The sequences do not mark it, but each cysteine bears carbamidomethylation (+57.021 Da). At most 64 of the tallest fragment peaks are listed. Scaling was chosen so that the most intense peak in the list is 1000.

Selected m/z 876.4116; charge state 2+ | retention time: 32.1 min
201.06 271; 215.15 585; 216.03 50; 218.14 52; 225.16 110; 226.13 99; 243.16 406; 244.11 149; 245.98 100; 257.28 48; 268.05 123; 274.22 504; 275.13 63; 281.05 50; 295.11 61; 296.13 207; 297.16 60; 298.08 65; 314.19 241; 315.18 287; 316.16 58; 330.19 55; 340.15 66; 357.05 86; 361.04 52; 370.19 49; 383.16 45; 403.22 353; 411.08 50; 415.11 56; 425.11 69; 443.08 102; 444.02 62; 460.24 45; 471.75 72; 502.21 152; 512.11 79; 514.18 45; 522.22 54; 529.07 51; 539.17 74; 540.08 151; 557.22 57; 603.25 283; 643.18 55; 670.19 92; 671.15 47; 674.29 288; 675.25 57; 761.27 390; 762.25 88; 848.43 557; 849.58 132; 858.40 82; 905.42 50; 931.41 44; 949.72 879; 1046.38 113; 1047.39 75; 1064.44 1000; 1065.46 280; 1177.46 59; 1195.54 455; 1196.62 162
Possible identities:
1. ELAENMDTSSATVEVR | confident
Chemical formula: C70H118N20O30S
Precursor mass error: +2.5 ppm
Explained intensity: 75%
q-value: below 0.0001
Neutral mass: 1750.809 Da
Order not shown by the fragments: E1-L2, V15-R16
Ion assignments:
- a2+, 215.15
- b2-H2O+, 225.16
- b2+, 243.16
- y2-NH3+, 257.28
- y2+, 274.22
- b3-H2O+, 296.13
- b3+, 314.19
- y3+, 403.22
- a4+, 415.11
- b4-H2O+, 425.11
- b4+, 443.08
- y4+, 502.21
- b5-H2O+, 539.17
- b5-NH3+, 540.08
- b5+, 557.22
- y5+, 603.25
- b6-H2O+, 670.19
- y6+, 674.29
- y6+ isotope, 675.25
- y7+, 761.27
- y7+ isotope, 762.25
- y8+, 848.43
- y8+ isotope, 849.58
- y9-H2O+, 931.41
- y9+, 949.72
- y10-H2O+, 1046.38
- y10+, 1064.44
- y10+ isotope, 1065.46
- y11-H2O+, 1177.46
- y11+, 1195.54
- y11+ isotope, 1196.62

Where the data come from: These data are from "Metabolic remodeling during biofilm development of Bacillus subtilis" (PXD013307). The sample was taken from Bacillus subtilis subsp. subtilis NCIB 3610 = ATCC 6051 = DSM 10. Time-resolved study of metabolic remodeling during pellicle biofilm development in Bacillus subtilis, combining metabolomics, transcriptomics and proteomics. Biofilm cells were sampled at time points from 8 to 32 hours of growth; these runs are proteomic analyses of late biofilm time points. Sample details: strain: NCIB 3610; material: pellicle biofilm cells; time: 28 h. Enzyme used for proteolysis: trypsin. Tandem mass spectra were obtained by HCD. Fragments were measured at unit resolution, so match them within 0.5 m/z.